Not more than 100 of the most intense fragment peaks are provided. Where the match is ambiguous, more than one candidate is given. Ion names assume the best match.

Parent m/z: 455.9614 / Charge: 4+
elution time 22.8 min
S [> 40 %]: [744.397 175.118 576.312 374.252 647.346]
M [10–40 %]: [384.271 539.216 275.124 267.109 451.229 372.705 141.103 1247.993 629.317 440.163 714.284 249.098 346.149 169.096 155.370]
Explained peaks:
y1 +R: 175.118
y3 +KA: 374.252
y5 +SD: 576.312
y6 +A: 647.346
y7 +P: 744.397
y7^2: 372.705
b3 +[+42.0106]-MEH: 440.163
b5 +HH: 714.284
b8^2 +PEH: 539.216
int(PA-CO): 141.103
int(PA): 169.096
int(EH-H2O): 249.098
int(EH): 267.109
int(HH): 275.124
First choice: [+42.0106]-MEHHHPEHPASDKAR
How sure: 99%
PTMs: acetylation on the N-terminus | Molecular formula: C76H113N27O24S | Monoisotopic mass: 1819.8172 Da | Error: -0.4 ppm | Matched intensity: 81% | Bond coverage: 7 of 14 | Protein's organism: Equus caballus | Precursor neutral mass: 1819.816 Da | Stretches of unproven order: M1-H3, P6-H8, S11-D12, K13-A14

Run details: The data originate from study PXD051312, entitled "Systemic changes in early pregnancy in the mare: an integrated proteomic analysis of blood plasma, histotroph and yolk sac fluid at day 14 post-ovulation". organism=Equus caballus. Protease for the digest: trypsin. Frag. method: HCD.